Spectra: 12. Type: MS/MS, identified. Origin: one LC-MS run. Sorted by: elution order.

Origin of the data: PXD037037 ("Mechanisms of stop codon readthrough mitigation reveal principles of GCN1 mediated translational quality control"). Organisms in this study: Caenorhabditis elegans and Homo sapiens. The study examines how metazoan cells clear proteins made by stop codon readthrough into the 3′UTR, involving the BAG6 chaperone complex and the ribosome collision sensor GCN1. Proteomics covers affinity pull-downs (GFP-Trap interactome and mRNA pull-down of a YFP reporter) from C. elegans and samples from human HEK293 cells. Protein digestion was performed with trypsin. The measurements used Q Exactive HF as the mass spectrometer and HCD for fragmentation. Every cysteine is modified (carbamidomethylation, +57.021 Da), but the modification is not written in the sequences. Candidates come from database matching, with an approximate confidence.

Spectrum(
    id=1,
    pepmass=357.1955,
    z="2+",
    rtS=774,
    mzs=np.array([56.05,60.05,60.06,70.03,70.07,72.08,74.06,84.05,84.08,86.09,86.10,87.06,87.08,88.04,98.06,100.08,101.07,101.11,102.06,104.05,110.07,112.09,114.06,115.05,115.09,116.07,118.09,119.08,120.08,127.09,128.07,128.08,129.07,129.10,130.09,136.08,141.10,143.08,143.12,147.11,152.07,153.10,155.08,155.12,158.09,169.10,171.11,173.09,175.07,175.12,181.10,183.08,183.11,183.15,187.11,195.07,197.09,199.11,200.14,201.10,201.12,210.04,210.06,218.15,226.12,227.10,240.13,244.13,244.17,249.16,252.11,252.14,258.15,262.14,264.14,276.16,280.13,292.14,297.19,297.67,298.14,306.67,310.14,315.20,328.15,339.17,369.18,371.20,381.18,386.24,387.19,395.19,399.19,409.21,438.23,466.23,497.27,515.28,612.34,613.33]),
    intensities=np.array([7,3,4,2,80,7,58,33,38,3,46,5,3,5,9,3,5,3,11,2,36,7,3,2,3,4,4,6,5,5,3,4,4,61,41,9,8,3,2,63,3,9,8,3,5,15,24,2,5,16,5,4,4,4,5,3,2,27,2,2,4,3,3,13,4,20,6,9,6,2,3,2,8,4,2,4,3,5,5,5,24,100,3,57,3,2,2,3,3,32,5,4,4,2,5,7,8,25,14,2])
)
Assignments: y1 = 147.11; y2 = 218.15; y3 = 315.20; y4 = 386.24; y5 = 515.28; y5^2+ = 258.15; y6 = 612.34; y6^2+ = 306.67; b2 = 199.11; b3 = 328.15; b4 = 399.19; y1-H2O = 129.10; y1-NH3 = 130.09; y2-H2O = 200.14; y2-NH3 = 201.12; y3-H2O = 297.19; y5-H2O = 497.27; y6-H2O^2+ = 297.67; b2-H2O = 181.10; b3-H2O = 310.14; b4-H2O = 381.18; a1 = 74.06; a2 = 171.11; int. AP-CO = 141.10; int. AP = 169.10; int. PE = 227.10; int. APA = 240.13; int. PEA-H2O = 280.13; int. PEA = 298.14; int. EAPA = 369.18; int. PEAP = 395.19; int. PEAPA = 466.23; imm P = 70.07; imm E-H2O = 84.05; imm K-NH3 = 84.08; imm K = 101.11; imm E = 102.06
Peptide matches:
1. TPEAPAK, 0.99
Elemental formula: C31H52N8O11
Calculated monoisotopic mass: 712.3756 Da
Bond coverage: 6 of 6
Order not fixed by the main ion series: none

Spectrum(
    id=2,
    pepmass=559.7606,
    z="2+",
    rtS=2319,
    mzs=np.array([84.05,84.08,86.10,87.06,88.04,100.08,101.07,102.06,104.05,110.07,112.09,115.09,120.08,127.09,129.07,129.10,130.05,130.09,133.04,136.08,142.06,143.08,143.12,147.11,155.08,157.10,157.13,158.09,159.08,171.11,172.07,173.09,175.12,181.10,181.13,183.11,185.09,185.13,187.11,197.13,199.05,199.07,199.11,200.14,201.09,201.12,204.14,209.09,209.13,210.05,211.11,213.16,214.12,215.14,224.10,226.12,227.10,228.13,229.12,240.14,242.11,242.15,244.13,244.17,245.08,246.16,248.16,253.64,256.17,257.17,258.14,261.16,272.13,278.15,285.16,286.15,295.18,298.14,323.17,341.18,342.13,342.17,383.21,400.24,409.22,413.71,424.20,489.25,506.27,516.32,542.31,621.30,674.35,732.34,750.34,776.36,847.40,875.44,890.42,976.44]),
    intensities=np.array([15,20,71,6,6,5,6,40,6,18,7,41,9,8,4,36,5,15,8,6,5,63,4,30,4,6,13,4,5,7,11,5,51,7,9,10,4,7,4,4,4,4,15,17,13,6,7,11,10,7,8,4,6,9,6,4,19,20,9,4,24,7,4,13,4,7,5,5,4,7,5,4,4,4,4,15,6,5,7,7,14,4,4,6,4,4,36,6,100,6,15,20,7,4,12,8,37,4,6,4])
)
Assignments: y1 = 175.12; y2 = 246.16; y3 = 409.22; y4 = 506.27; y5 = 621.30; y6 = 750.34; y7 = 847.40; y7^2+ = 424.20; y8 = 976.44; b2 = 143.08; b3 = 272.13; y1-NH3 = 158.09; y4-NH3 = 489.25; y6-H2O = 732.34; a2 = 115.09; a3 = 244.13; int. AEP = 298.14; int. PED = 342.13; imm E-H2O = 84.05; imm D = 88.04; imm E = 102.06; imm R-NH3 = 112.09; imm Y = 136.08
Peptide matches:
1. AAEPEDPYAR, 0.99
Elemental formula: C48H71N13O18
Calculated monoisotopic mass: 1117.5040 Da
Bond coverage: 8 of 9
Order not fixed by the main ion series: none

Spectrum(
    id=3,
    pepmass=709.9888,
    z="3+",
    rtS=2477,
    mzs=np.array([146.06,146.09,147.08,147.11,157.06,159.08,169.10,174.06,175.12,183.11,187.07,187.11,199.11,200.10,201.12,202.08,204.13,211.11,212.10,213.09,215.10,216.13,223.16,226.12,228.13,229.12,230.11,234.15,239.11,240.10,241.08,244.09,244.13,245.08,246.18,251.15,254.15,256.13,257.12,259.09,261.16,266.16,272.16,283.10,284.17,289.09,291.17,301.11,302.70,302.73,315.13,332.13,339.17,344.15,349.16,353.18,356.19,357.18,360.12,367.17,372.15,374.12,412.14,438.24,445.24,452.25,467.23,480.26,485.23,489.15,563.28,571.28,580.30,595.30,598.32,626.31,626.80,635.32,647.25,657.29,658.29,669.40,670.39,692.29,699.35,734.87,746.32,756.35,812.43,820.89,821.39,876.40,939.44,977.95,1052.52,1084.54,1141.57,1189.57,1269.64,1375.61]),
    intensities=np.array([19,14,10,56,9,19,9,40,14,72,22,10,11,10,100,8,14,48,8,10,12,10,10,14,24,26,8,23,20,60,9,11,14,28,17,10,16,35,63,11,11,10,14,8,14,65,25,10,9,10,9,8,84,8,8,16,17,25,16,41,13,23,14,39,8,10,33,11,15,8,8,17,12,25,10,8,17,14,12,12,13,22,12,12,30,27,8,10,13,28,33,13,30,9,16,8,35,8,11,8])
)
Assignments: y1 = 147.11; y2 = 261.16; y4 = 445.24; y8 = 812.43; y11 = 1084.54; y12 = 1141.57; y12^2+ = 571.28; y13 = 1269.64; y13^2+ = 635.32; y15^2+ = 699.35; y16^2+ = 734.87; y18^2+ = 820.89; y21^2+ = 977.95; b1 = 174.06; b2 = 289.09; b3 = 360.12; y2-NH3 = 244.13; y13-H2O^2+ = 626.31; y13-NH3^2+ = 626.80; y19-NH3^2+ = 876.40; a1 = 146.06; a3 = 332.13; int. AGA = 200.10; int. GGS = 202.08; int. GGP = 212.10; int. GDA = 244.09; int. AQG = 257.12; int. QGD = 301.11; int. DAQ = 315.13; int. DAQG = 372.15; y18^2+ isotope = 821.39
Peptide matches:
1. [Acetyl]-MDAQGDAGAQGGSQGGPRPSNK, 0.99
Elemental formula: C83H134N30O34S
Calculated monoisotopic mass: 2126.9399 Da
Bond coverage: 13 of 21
Order not fixed by the main ion series: G5-D6, G8-A9, G12-Q14, G15-R18, P19-S20

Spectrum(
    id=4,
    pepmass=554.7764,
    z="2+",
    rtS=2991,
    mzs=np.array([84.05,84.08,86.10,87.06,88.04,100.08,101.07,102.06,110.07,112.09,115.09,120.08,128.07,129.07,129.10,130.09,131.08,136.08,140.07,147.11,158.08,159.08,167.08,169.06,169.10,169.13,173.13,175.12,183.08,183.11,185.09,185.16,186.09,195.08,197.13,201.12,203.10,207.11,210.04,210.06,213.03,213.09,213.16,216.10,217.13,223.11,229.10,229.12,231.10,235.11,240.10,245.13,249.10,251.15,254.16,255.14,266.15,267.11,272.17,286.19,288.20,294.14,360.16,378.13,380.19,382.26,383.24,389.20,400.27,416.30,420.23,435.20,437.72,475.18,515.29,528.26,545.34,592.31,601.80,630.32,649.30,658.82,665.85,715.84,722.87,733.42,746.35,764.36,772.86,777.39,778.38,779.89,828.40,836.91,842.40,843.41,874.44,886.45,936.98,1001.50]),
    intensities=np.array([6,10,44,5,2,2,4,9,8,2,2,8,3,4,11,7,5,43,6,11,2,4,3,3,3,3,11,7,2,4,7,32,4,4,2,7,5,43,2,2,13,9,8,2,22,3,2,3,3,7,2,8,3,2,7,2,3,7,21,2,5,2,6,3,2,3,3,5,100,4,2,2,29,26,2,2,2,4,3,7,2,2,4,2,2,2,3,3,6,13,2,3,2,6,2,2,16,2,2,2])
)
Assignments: y1 = 147.11; y3 = 400.27; y4 = 515.29; y5 = 630.32; y6 = 777.39; y6^2+ = 389.20; y7 = 874.44; y7^2+ = 437.72; b2 = 235.11; y1-H2O = 129.10; y1-NH3 = 130.09; y2-NH3 = 286.19; y3-H2O = 382.26; y3-NH3 = 383.24; y6-H2O^2+ = 380.19; a2 = 207.11; int. PFD = 360.16; int. FDD = 378.13; int. PFDD = 475.18; imm K-NH3 = 84.08; imm D = 88.04; imm R-NH3 = 112.09; imm F = 120.08; imm Y = 136.08
Peptide matches:
1. AYPFDDPRK, 0.99
Elemental formula: C51H73N13O15
Calculated monoisotopic mass: 1107.5349 Da
Bond coverage: 6 of 8
Order not fixed by the main ion series: A1-Y2, P7-R8

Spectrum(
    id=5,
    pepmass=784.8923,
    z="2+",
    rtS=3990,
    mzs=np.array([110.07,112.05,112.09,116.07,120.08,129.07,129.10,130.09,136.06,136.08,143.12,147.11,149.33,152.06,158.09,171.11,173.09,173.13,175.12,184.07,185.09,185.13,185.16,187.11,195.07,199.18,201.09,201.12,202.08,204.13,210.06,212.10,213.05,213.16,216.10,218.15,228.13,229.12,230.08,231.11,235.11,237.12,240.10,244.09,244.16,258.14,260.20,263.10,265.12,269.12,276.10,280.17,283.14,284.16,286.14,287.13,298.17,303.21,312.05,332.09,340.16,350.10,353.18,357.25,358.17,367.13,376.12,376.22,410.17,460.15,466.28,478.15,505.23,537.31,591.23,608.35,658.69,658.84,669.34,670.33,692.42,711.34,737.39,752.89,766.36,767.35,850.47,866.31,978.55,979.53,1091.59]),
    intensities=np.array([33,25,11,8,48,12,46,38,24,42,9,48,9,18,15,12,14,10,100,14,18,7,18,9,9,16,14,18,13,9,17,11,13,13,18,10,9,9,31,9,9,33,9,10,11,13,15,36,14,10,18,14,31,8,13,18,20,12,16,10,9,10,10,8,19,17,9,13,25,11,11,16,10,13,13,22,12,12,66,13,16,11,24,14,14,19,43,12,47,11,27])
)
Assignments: y1 = 147.11; y2 = 303.21; y3 = 466.28; y4 = 537.31; y5 = 608.35; y6 = 737.39; y7 = 850.47; y8 = 978.55; y9 = 1091.59; b3 = 350.10; b4 = 478.15; b5 = 591.23; y1-H2O = 129.10; y1-NH3 = 130.09; b3-H2O = 332.09; b4-H2O = 460.15; imm R-NH3 = 112.09; imm Y = 136.08
Peptide matches:
1. DSM[Oxidation]QLQLEAAYRK, 0.99
Elemental formula: C66H109N19O23S
Calculated monoisotopic mass: 1567.7664 Da
Bond coverage: 10 of 12
Order not fixed by the main ion series: D1-M3

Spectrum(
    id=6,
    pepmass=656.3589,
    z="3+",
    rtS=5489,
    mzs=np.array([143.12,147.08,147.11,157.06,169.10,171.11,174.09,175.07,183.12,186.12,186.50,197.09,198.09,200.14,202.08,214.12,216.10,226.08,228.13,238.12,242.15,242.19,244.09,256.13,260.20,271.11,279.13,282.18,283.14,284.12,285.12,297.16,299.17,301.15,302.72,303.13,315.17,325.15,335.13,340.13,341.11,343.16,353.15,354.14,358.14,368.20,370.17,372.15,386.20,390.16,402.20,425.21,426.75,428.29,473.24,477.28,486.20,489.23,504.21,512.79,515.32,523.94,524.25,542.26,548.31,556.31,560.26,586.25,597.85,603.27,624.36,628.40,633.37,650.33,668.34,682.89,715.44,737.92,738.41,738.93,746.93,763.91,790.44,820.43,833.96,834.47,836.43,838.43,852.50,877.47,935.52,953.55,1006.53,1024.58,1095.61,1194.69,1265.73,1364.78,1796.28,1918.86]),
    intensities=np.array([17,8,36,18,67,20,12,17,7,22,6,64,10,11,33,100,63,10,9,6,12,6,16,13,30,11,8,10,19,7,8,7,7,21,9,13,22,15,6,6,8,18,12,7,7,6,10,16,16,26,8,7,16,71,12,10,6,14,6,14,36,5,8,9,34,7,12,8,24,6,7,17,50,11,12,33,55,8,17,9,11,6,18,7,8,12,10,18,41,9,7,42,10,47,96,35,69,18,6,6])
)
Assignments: y1 = 147.11; y2 = 260.20; y4 = 428.29; y5 = 515.32; y6 = 628.40; y7 = 715.44; y8 = 852.50; y8^2+ = 426.75; y9 = 953.55; y9^2+ = 477.28; y10 = 1024.58; y10^2+ = 512.79; y11 = 1095.61; y11^2+ = 548.31; y12 = 1194.69; y12^2+ = 597.85; y13 = 1265.73; y13^2+ = 633.37; y14 = 1364.78; y14^2+ = 682.89; y15^2+ = 746.93; y16^2+ = 790.44; y17^2+ = 833.96; y17^3+ = 556.31; y18^2+ = 877.47; b2 = 214.12; b3 = 301.15; b6 = 603.27; y2-H2O = 242.19; y9-H2O = 935.52; y13-H2O^2+ = 624.36; y15-H2O^2+ = 737.92; y15-NH3^2+ = 738.41; b2-NH3 = 197.09; b3-H2O = 283.14; b3-NH3 = 284.12; b4-H2O = 370.17; b6-NH3 = 586.25; a2 = 186.12; int. VA-CO = 143.12; int. SS-CO = 147.08; int. SS-H2O = 157.06; int. PA = 169.10; int. VA = 171.11; int. NS-CO = 174.09; int. SS = 175.07; int. SQ-H2O = 198.09; int. QV-CO = 200.14; int. NS = 202.08; int. SQ = 216.10; int. QV = 228.13; int. SPA-H2O = 238.12; int. AVA = 242.15; int. SPA = 256.13; int. PAL = 282.18; int. SSQ-H2O = 285.12; int. SQV-H2O = 297.16; int. QVA = 299.17; int. SSQ = 303.13; int. SQV = 315.17; int. SQVA = 386.20; int. SSSQ = 390.16; int. SSQV = 402.20; int. HSLS = 425.21
Peptide matches:
1. VNSSSQVAVAATHSLSPALK, 0.99
Elemental formula: C84H143N25O29
Calculated monoisotopic mass: 1966.0484 Da
Bond coverage: 17 of 19
Order not fixed by the main ion series: V1-N2, P17-A18

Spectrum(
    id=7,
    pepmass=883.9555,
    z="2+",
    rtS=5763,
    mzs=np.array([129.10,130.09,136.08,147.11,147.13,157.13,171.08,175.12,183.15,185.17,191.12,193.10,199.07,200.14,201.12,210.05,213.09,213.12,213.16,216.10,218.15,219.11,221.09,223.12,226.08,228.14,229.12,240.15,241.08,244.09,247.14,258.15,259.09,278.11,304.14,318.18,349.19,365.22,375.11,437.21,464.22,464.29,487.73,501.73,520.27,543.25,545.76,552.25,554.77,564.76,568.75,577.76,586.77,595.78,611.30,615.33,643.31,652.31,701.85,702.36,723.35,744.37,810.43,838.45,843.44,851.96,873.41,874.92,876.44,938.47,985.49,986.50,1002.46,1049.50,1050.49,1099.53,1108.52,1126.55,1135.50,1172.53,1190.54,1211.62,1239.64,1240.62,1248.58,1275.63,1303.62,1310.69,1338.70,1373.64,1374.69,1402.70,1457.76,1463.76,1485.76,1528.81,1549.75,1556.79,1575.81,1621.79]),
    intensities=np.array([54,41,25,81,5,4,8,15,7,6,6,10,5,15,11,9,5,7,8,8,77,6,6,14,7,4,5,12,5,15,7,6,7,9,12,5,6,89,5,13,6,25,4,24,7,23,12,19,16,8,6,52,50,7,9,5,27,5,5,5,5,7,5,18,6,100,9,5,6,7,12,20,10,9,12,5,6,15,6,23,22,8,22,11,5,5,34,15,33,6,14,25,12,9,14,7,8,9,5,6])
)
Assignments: y1 = 147.11; y2 = 218.15; y3 = 365.22; y4 = 464.29; y13 = 1463.76; y14^2+ = 810.43; b2 = 304.14; b5 = 615.33; b6 = 744.37; b7 = 873.41; b7^2+ = 437.21; b8 = 1002.46; b8^2+ = 501.73; b9^2+ = 552.25; b10 = 1190.54; b10^2+ = 595.78; b11 = 1303.62; b11^2+ = 652.31; b12 = 1402.70; b12^2+ = 701.85; b13 = 1549.75; y1-H2O = 129.10; y1-NH3 = 130.09; y2-H2O = 200.14; y2-NH3 = 201.12; b2-CH4SO = 240.15; b9-H2O^2+ = 543.25; b10-CH4SO = 1126.55; b10-H2O = 1172.53; b10-H2O^2+ = 586.77; b11-H2O^2+ = 643.31; b12-CH4SO = 1338.70; b13-CH4SO = 1485.76; a11 = 1275.63; a12 = 1374.69; precursor-CH4SO^2+ = 851.96; int. LV-CO = 185.17; int. FA-CO = 191.12; int. LV = 213.16; int. FA = 219.11; int. EE-H2O = 241.08; int. VF = 247.14; int. EE = 259.09; int. VFA = 318.18
Peptide matches:
1. M[Oxidation]RPLTEEETSLVFAK, 0.99
Elemental formula: C77H127N19O26S
Calculated monoisotopic mass: 1765.8920 Da
Bond coverage: 12 of 14
Order not fixed by the main ion series: P3-T5

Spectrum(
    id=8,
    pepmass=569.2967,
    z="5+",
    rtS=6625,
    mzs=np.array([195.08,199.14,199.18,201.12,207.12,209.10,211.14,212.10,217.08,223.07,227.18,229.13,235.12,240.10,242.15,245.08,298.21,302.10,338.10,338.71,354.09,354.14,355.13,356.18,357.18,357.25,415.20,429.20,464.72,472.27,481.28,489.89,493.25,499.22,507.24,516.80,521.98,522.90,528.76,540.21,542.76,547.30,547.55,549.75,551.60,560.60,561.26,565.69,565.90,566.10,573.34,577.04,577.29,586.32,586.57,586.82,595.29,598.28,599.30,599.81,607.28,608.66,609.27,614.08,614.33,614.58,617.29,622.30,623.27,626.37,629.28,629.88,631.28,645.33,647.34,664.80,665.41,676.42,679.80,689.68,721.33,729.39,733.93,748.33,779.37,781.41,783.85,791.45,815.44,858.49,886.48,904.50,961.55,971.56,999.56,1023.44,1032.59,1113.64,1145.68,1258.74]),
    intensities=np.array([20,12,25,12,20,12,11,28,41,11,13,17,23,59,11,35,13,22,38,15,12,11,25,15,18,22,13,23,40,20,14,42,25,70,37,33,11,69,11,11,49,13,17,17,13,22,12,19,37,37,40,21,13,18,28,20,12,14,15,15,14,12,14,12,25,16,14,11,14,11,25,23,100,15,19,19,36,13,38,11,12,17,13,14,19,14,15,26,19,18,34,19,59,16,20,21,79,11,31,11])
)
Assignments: y3 = 357.25; y5 = 676.42; y5^2+ = 338.71; y6 = 791.45; y8 = 961.55; y8^2+ = 481.28; y9 = 1032.59; y9^2+ = 516.80; y10 = 1145.68; y10^2+ = 573.34; y11 = 1258.74; y11^2+ = 629.88; y12^2+ = 665.41; y13^2+ = 733.93; y14^3+ = 521.98; y19^3+ = 729.39; y8-H2O^2+ = 472.27; b2-NH3 = 240.10; b3-H2O = 354.14; b3-NH3 = 355.13; b5-H2O = 540.21; b9-H2O^2+ = 499.22; b10-H2O^2+ = 549.75; b11-H2O^2+ = 631.28; b12-H2O^2+ = 679.80; b13-H2O^2+ = 748.33; b14-H2O^2+ = 783.85; a2 = 229.13; precursor-H2O^5+ = 565.69; precursor-NH3^5+ = 565.90; int. IAG = 242.15; int. AII = 298.21; int. DEG = 302.10; int. AGID = 357.18; precursor-NH3^5+ isotope = 566.10
Peptide matches:
1. QQDEGVSDRTYPHAIIAGIDRYPLK, 0.90
Elemental formula: C125H196N36O40
Calculated monoisotopic mass: 2841.4410 Da
Bond coverage: 11 of 24
Order not fixed by the main ion series: Q1-V6, S7-Y11, G18-I19, R21-Y22, P23-K25

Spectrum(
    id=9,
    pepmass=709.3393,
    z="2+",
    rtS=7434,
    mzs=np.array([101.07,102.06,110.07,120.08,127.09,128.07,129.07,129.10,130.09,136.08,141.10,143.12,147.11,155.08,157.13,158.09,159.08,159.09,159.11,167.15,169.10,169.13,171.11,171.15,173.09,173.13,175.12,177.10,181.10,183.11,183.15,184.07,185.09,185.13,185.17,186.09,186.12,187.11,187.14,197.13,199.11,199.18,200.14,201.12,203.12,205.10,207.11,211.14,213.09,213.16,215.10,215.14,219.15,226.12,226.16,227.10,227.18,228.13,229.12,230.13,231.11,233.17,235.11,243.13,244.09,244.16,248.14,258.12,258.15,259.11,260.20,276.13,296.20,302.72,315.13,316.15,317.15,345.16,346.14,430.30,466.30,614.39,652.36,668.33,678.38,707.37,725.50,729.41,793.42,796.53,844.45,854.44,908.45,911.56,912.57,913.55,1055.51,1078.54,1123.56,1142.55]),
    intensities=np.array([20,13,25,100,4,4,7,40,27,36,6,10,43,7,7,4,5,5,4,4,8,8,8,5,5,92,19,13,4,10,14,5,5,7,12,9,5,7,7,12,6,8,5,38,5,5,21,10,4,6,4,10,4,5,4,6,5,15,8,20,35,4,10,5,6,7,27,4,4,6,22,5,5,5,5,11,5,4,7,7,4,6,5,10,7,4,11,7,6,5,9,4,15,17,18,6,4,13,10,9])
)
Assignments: y1 = 147.11; y2 = 260.20; y4 = 430.30; y6 = 678.38; y7 = 793.42; y8 = 908.45; y9 = 1055.51; y10 = 1142.55; b2 = 276.13; y1-H2O = 129.10; y1-NH3 = 130.09; y6-CH4SO = 614.39; y7-CH4SO = 729.41; y10-CH4SO = 1078.54; b2-H2O = 258.12; b2-NH3 = 259.11; b3-H2O = 345.16; b3-NH3 = 346.14; a1 = 101.07; a2 = 248.14; imm F = 120.08
Peptide matches:
1. QFSFDDTM[Oxidation]GILK, 0.99
Elemental formula: C63H96N14O21S
Calculated monoisotopic mass: 1416.6595 Da
Bond coverage: 8 of 11
Order not fixed by the main ion series: Q1-F2, T7-M8, G9-I10

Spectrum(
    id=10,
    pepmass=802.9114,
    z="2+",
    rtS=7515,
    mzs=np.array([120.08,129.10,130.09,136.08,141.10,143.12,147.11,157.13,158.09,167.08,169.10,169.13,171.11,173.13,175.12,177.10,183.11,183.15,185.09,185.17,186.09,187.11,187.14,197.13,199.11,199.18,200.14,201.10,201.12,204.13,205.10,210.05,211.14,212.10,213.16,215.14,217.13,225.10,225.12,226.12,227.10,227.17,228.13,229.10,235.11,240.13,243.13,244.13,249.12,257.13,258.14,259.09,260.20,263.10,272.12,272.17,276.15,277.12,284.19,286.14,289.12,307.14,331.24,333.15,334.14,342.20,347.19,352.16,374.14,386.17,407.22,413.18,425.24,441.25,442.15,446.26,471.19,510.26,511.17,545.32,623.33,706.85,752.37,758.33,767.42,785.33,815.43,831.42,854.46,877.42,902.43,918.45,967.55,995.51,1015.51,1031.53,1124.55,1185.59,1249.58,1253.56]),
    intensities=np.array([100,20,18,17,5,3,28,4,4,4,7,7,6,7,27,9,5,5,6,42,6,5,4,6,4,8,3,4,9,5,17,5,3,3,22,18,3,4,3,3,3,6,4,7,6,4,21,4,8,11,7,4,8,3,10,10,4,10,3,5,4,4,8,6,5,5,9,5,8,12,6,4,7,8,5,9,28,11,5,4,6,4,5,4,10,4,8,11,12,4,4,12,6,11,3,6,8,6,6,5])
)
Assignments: y1 = 175.12; y7 = 831.42; y8 = 918.45; y9 = 1031.53; b2 = 243.13; y1-NH3 = 158.09; b2-H2O = 225.12; b4-H2O = 425.24; a2 = 215.14
Peptide matches:
1. ELLSMLSPANM[Oxidation]QVR, 0.90
Elemental formula: C67H117N19O22S2
Calculated monoisotopic mass: 1603.8062 Da
Bond coverage: 5 of 13
Order not fixed by the main ion series: E1-L2, L3-M5, P8-V13
Looks chimeric with: FGFEEGSVELYAEK, charge 2, m/z 802.88; its peaks: y1 = 147.11; b2 = 205.10; y3 = 347.19; y4 = 510.26; y9 = 995.51; y10 = 1124.55

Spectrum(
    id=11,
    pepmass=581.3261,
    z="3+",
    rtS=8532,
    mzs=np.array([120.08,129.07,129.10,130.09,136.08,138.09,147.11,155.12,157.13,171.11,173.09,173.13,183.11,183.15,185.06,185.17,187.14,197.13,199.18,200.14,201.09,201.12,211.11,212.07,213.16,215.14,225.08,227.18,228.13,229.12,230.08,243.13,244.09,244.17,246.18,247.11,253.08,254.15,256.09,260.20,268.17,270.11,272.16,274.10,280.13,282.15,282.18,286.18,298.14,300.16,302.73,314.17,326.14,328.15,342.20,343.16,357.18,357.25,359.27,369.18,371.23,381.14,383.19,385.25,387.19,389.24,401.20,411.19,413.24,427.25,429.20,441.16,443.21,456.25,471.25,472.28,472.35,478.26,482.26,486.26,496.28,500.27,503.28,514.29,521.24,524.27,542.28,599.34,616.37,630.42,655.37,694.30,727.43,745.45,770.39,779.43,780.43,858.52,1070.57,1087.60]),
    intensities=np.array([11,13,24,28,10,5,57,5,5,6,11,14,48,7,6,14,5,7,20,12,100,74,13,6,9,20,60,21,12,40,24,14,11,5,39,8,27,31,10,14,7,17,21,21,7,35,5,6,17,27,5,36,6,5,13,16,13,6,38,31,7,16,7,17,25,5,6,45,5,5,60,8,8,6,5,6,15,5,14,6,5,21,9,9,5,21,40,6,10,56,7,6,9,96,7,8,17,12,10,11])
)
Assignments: y1 = 147.11; y2 = 246.18; y3 = 359.27; y4 = 472.35; y6 = 630.42; y7 = 745.45; y8 = 858.52; y10 = 1087.60; b2 = 229.12; b3 = 300.16; b4 = 429.20; b5 = 542.28; b6 = 655.37; b7 = 770.39; y1-H2O = 129.10; y1-NH3 = 130.09; y7-H2O = 727.43; y10-NH3 = 1070.57; b2-H2O = 211.11; b3-H2O = 282.15; b4-H2O = 411.19; b5-H2O = 524.27; a2 = 201.12; a3 = 272.16; a4 = 401.20; a5 = 514.29; int. VA = 171.11; int. AE-CO = 173.09; int. LV-CO = 185.17; int. TI-CO = 187.14; int. TI-H2O = 197.13; int. II-CO = 199.18; int. NL-CO = 200.14; int. AE = 201.09; int. LV = 213.16; int. TI = 215.14; int. II = 227.18; int. NL = 228.13; int. DN = 230.08; int. EI = 243.13; int. DGT-H2O = 256.09; int. DGT = 274.10; int. AEI = 314.17; int. IID = 342.20; int. IDN = 343.16; int. GTIL = 385.25; int. LDGT = 387.19; int. VAEI = 413.24; int. IIDN = 456.25; int. EIID = 471.25
Peptide matches:
1. EVAEIIDNLDGTILVK, 0.99
Elemental formula: C77H132N18O27
Calculated monoisotopic mass: 1740.9509 Da
Bond coverage: 13 of 15
Order not fixed by the main ion series: E1-V2, G11-T12

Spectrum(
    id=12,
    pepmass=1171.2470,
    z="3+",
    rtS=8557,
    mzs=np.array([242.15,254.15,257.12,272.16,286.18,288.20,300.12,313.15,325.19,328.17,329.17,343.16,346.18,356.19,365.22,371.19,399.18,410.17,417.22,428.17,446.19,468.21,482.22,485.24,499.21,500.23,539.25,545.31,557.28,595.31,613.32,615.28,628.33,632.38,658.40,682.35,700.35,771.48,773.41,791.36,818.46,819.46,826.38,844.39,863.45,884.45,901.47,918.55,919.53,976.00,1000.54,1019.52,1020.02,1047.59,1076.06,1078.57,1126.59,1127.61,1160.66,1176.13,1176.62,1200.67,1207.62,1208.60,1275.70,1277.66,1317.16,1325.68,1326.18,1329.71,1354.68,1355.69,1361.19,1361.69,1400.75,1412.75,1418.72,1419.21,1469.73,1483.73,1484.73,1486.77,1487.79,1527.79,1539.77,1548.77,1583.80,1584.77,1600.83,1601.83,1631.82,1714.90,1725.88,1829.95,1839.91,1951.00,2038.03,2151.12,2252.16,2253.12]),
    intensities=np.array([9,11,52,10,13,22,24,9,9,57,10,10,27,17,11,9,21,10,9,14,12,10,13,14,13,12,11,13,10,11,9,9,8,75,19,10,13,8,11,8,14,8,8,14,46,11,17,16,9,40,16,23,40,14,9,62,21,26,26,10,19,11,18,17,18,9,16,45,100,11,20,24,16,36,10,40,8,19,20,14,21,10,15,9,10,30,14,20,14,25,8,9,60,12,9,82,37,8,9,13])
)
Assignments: y2 = 288.20; y4 = 545.31; y5 = 658.40; y6 = 771.48; y7 = 918.55; y8 = 1047.59; y9 = 1160.66; y10 = 1275.70; y11 = 1412.75; y12 = 1527.79; y14 = 1725.88; y14^2+ = 863.45; y16 = 1951.00; y16^2+ = 976.00; y17 = 2038.03; y17^2+ = 1019.52; y18 = 2151.12; y18^2+ = 1076.06; y19 = 2252.16; y19^2+ = 1126.59; y20^2+ = 1176.13; y23^2+ = 1325.68; y24^2+ = 1361.19; y25^2+ = 1418.72; y29^2+ = 1583.80; b3 = 346.18; b4 = 417.22; b8 = 791.36; y23-NH3^2+ = 1317.16; y28-NH3^2+ = 1539.77; y30-NH3^2+ = 1631.82; b3-H2O = 328.17; b6-H2O = 557.28; b9-H2O = 844.39; int. IAG = 242.15; int. TIA = 286.18; int. PSD = 300.12; int. SPQ = 313.15; int. LQE = 371.19; int. PSDVTL = 613.32; y17^2+ isotope = 1020.02; y23^2+ isotope = 1326.18; y24^2+ isotope = 1361.69
Peptide matches:
1. MTIAGTTDAPSDVTLSPQPTDHDIEFILQEIR, 0.99
Elemental formula: C152H243N39O54S
Calculated monoisotopic mass: 3510.7188 Da
Bond coverage: 21 of 31
Order not fixed by the main ion series: M1-I3, G5-T7, P10-D12, P17-Q18, P19-T20, Q29-E30, I31-R32